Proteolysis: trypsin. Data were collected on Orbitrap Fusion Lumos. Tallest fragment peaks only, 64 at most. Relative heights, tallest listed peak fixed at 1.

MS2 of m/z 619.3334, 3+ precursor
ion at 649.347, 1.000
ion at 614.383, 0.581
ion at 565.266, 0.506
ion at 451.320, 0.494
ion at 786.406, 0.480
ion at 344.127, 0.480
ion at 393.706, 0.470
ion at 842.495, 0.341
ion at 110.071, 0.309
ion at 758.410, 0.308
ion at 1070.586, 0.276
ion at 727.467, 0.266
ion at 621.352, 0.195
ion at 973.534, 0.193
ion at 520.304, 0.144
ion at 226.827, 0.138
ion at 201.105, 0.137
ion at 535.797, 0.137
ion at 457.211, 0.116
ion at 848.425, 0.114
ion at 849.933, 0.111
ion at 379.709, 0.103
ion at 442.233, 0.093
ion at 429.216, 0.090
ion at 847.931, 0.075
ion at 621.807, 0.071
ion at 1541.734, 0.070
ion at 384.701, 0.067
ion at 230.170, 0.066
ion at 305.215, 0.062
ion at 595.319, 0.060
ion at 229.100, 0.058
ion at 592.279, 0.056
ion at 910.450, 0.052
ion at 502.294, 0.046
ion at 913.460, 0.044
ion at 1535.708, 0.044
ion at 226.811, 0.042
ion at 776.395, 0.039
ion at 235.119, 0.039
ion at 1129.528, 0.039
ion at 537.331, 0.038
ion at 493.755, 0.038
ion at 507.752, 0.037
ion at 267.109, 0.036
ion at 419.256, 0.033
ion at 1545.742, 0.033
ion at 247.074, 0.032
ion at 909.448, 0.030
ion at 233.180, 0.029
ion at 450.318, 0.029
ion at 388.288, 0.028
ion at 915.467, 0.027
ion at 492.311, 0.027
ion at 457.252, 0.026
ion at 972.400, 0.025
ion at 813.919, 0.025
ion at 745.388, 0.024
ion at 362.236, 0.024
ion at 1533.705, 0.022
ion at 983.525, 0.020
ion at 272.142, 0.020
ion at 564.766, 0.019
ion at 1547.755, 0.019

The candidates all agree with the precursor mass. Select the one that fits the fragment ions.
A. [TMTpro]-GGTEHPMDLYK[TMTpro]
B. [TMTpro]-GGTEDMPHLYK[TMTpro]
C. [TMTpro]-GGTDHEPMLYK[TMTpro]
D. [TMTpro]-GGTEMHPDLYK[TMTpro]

Candidate A. Count the b and y ions that match: 18 for A, 10 for B, 9 for C and 12 for D.

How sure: 0.99
What each peak is:
  110.071 Imm-H
  201.105 internal-PM-CO
  229.100 internal-PM
  235.119 internal-HP
  247.074 internal-MD
  267.109 internal-EH
  305.215 cleaved tag
  344.127 internal-PMD
  362.236 b1
  384.701 b5-H2O(2+)
  393.706 b5(2+)
  419.256 b2
  442.233 b6(2+)
  451.320 y1
  457.211 internal-PMDL
  492.311 a3
  502.294 b3-H2O
  507.752 b7(2+)
  520.304 b3
  535.797 y6(2+)
  565.266 b8(2+)
  595.319 y7-H2O(2+)
  614.383 y2
  621.352 a4
  621.807 b9(2+)
  649.347 b4
  727.467 y3
  758.410 a5
  786.406 b5
  842.495 y4
  973.534 y5
  1070.586 y6
  1129.528 b8